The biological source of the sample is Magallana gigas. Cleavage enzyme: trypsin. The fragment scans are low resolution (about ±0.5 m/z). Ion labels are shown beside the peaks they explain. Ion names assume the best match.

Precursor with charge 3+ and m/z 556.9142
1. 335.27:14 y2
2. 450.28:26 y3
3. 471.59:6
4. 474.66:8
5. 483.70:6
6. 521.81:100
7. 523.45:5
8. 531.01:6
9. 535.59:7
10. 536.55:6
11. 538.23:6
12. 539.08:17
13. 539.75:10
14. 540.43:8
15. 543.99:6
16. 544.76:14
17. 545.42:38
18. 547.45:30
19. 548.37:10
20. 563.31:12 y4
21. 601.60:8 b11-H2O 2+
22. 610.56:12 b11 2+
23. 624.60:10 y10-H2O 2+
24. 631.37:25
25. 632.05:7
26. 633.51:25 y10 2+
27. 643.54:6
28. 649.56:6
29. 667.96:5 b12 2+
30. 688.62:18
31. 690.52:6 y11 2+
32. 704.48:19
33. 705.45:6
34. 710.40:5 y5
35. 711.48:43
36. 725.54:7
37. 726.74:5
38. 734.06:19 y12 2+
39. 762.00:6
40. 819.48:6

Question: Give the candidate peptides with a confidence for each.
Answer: SDSNPTDKNFIDC[+57.0215]R (prob. 0.99)